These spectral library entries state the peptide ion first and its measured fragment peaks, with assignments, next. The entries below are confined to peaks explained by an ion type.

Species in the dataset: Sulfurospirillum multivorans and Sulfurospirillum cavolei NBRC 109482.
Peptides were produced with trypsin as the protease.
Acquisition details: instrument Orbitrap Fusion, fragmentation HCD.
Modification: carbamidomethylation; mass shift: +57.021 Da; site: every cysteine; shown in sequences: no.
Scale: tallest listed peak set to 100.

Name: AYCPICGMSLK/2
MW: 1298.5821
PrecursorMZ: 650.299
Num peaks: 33
129.102 10 y1-H2O+
130.086 6 y1-NH3+
133.043 71 imm C(cam)
136.076 22 imm Y
147.113 13 y1+
183.149 4 internal PI-CO
207.113 40 a2+
211.144 2 internal PI
230.096 2 internal CP-CO
235.108 18 b2+
258.091 3 internal CP
260.197 7 y2+
324.102 2 internal YC
347.229 6 y3+
349.100 3 internal CGM
367.144 4 a3+
371.175 12 internal CPI
395.139 15 b3+
428.197 3 internal PICG
453.233 11 y8++
478.270 2 y4+
524.244 8 y9-H2O++
531.207 2 internal CPIC
533.249 23 y9++
535.292 14 y5+
559.237 4 internal PICGM
646.270 5 internal PICGMS
695.323 29 y6+
808.407 12 y7+
887.449 3 y8-H2O+
905.460 100 y8+
1048.466 2 y9-NH3+
1065.491 21 y9+
Match probability: 0.99

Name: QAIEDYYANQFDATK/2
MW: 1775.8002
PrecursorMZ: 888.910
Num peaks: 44
129.102 23 y1-H2O+
130.086 7 y1-NH3+
136.076 27 imm Y
147.113 19 y1+
155.082 28 internal AT-H2O
172.108 45 a2+
173.092 7 internal AT
182.092 34 b2-H2O+
183.077 10 b2-NH3+
200.103 81 b2+
215.139 8 internal IE-CO
243.134 18 internal IE
245.077 17 internal ED
248.160 19 y2+
295.176 18 b3-H2O+
296.160 51 b3-NH3+
313.187 61 b3+
319.198 27 y3+
358.161 32 internal IED
408.140 7 internal EDY
424.219 17 b4-H2O+
425.203 15 b4-NH3+
434.225 29 y4+
442.230 6 b4+
539.246 34 b5-H2O+
540.230 41 b5-NH3+
557.258 6 b5+
581.293 38 y5+
692.326 13 y6-NH3+
702.310 12 b6-H2O+
703.293 11 b6-NH3+
709.352 22 y6+
806.368 8 y7-NH3+
823.396 61 y7+
865.374 8 b7-H2O+
879.903 64 parent-H2O++
894.432 100 y8+
936.410 7 b8-H2O+
1057.496 95 y9+
1220.560 52 y10+
1335.586 55 y11+
1446.621 11 y12-H2O+
1464.629 55 y12+
1577.713 25 y13+
Match probability: 0.99

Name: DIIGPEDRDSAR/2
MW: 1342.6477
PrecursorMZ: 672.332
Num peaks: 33
175.119 26 y1+
201.123 25 a2+
229.118 23 b2+
246.156 3 y2+
333.188 46 y3+
342.202 4 b3+
360.175 7 y6++
399.151 5 internal GPED
399.224 2 b4+
430.205 2 y4-H2O+
448.216 5 y4+
464.710 8 y8-NH3++
473.223 7 y8++
493.221 9 y9-NH3++
501.734 17 y9++
549.763 9 b10++
558.276 16 y10++
604.317 10 y5+
614.818 100 y11++
663.327 14 parent-H2O++
663.821 25 parent-NH3++
702.315 2 y6-NH3+
719.344 3 y6+
831.361 3 y7-NH3+
896.448 5 b8+
928.414 10 y8-NH3+
984.450 2 y9-H2O+
985.435 31 y9-NH3+
1002.461 4 y9+
1011.475 33 b9+
1098.517 9 b10+
1141.550 5 a11+
1169.545 9 b11+
Match probability: 0.99